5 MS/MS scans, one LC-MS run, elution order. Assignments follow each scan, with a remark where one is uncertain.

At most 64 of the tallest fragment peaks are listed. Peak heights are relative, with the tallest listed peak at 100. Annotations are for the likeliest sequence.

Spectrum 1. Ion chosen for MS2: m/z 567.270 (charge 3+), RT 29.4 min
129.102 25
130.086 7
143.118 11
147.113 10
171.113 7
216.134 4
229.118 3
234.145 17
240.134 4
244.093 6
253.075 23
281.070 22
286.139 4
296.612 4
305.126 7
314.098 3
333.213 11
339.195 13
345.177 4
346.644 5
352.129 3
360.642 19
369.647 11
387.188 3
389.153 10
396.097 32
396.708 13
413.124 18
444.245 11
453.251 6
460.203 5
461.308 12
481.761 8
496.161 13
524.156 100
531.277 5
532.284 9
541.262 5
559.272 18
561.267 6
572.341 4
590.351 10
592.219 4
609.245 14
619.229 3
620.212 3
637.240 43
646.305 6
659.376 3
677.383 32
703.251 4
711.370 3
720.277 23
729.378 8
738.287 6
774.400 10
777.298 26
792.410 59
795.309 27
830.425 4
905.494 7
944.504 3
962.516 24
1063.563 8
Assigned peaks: y1 147.113, y2 234.145, y3 333.213, y4 461.308, y5 590.351, y6 677.383, y6^2 339.195, y7 792.410, y7^2 396.708, y8 905.494, y8^2 453.251, y9 962.516, y9^2 481.761, y10 1063.563, y10^2 532.284, b2 281.070, b3 396.097, b4 524.156, b5 637.240, b6 738.287, b6^2 369.647, b7 795.309, y1-H2O 129.102, y1-NH3 130.086, y2-H2O 216.134, y5-H2O 572.341, y6-H2O 659.376, y7-H2O 774.400, y8-H2O^2 444.245, y9-H2O 944.504, b5-H2O 619.229, b5-NH3 620.212, b6-H2O 720.277, b6-H2O^2 360.642, b7-H2O 777.298, b7-H2O^2 389.153, a2 253.075, a4 496.161, a5 609.245, parent-H2O^3 561.267, int(GL-CO) 143.118, int(GL) 171.113, int(LD) 229.118, int(DQ) 244.093, int(GLD) 286.139, int(SEK) 345.177, int(TGLD) 387.188, int(DSEK) 460.203
Sequence: C(pyrocam)HDQLTGLDSEKVSK (likely, 75%) or none of these (unlikely, 25%)

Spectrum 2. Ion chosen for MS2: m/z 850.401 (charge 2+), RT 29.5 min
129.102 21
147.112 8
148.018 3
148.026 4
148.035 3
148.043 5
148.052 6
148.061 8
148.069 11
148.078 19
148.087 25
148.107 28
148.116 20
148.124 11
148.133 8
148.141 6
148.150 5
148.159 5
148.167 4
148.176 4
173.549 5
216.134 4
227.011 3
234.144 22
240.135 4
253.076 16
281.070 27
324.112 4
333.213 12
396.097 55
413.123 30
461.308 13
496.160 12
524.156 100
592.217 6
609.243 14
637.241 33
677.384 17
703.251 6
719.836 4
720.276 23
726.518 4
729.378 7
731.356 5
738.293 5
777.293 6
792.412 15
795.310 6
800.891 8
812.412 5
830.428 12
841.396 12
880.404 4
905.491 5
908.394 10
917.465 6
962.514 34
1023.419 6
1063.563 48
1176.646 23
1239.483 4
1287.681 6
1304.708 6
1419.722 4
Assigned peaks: y1 147.112, y2 234.144, y3 333.213, y4 461.308, y6 677.384, y7 792.412, y8 905.491, y9 962.514, y10 1063.563, y11 1176.646, y12 1304.708, y13 1419.722, b2 281.070, b3 396.097, b4 524.156, b5 637.241, b6 738.293, b7 795.310, b8 908.394, b9 1023.419, b11 1239.483, y1-H2O 129.102, y2-H2O 216.134, y12-NH3 1287.681, b6-H2O 720.276, b7-H2O 777.293, a2 253.076, a4 496.160, a5 609.243, parent-H2O^2 841.396
Sequence: C(pyrocam)HDQLTGLDSEKVSK (likely, 75%) or none of these (unlikely, 25%)

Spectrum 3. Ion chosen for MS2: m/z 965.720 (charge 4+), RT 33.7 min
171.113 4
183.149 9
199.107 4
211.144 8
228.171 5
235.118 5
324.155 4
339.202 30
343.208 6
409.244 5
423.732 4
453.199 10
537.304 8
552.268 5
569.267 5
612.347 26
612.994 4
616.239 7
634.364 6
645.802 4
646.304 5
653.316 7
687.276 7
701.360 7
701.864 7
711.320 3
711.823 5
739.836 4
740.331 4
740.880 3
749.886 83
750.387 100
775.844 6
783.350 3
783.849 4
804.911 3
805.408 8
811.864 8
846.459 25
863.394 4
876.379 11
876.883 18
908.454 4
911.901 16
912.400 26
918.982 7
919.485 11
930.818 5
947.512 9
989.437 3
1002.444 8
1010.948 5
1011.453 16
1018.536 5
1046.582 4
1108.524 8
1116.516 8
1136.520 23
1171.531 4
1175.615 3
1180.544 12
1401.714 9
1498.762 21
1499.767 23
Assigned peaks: y3 343.208, y6 612.347, y8 846.459, y8^2 423.732, y9 947.512, y10 1046.582, y11 1175.615, y13 1401.714, y13^2 701.360, y14 1498.762, y14^2 749.886, y17^2 918.982, y17^3 612.994, y14-H2O^2 740.880, y15-H2O^2 804.911, y15-NH3^2 805.408, int(PPE) 324.155, int(PLQ) 339.202, int(PTPL) 409.244, int(PPEE) 453.199, int(PTPLQ) 537.304, int(PPEEV) 552.268, int(PPEEVT) 653.316, y13^2 iso1 701.864, y14^2 iso1 750.387, y17^2 iso1 919.485, y14 iso1 1499.767
Sequence: SNPQHRESWPGM(ox)GSGEAPTPLQPPEEVTPHPATPAR with an M+1 precursor (likely, 65%) or SNPQHRESWP(ox)GMGSGEAPTPLQPPEEVTPHPATPAR with an M+1 precursor (unlikely, 5%) or SN(deam)PQHRESWPGM(ox)GSGEAPTPLQPPEEVTPHPATPAR (unlikely, 5%) or none of these (unlikely, 25%)

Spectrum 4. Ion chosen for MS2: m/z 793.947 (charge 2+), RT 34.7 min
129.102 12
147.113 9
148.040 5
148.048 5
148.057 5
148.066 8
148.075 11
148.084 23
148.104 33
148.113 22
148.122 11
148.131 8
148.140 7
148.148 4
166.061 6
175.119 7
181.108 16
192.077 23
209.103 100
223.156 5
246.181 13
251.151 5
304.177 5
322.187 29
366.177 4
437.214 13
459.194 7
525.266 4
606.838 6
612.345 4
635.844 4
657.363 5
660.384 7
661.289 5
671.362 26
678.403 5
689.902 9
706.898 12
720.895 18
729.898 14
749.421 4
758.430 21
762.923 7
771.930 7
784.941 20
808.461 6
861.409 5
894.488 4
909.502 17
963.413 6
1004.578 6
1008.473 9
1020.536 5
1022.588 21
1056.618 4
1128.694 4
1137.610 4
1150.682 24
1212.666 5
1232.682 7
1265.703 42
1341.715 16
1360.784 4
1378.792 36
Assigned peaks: nothing assigned
Sequence: no reliable match

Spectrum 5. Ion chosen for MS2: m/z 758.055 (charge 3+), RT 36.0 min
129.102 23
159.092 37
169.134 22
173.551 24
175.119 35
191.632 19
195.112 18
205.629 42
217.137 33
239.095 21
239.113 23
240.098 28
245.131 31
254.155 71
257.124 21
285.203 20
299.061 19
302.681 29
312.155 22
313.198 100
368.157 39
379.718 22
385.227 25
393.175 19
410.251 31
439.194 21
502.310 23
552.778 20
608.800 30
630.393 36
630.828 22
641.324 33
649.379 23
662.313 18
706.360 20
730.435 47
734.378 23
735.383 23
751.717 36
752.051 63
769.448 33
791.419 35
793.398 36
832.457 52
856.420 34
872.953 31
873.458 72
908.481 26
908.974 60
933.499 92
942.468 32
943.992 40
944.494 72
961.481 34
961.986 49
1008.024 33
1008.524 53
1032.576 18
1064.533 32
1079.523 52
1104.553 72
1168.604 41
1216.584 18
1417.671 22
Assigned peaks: y6 793.398, y9 1104.553, y9^2 552.778, y12 1417.671, b3 313.198, b4 410.251, b4^2 205.629, b5^2 254.155, b6^2 302.681, b8^2 379.718, b12 1168.604, y1-H2O 129.102, a3 285.203, parent-H2O^3 752.051, int(PVD) 312.155, imm. W 159.092
Sequence: RGVPPPPGPPSEPVDWNFAQK (probable, 85%) or none of these (unlikely, 15%)
Matched intensity: 29%
Cleavage: one end was not made by the enzyme

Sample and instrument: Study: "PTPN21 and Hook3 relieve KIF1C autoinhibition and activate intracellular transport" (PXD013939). Sample organism: Homo sapiens. Purified KIF1C-GFP (with or without PTPN21-FERM) crosslinked with BS3 or EDC/sulfo-NHS, quenched, reduced, alkylated, trypsin digested, C18 stage-tip desalted; nano LC-MS/MS on Orbitrap Fusion, HCD, top speed mode. Experimental condition: material: purified recombinant KIF1C-GFP; treatment: none (KIF1C alone); salt: 500 mM NaCl. The enzyme used for digestion was trypsin. The measurements were made on Orbitrap Fusion.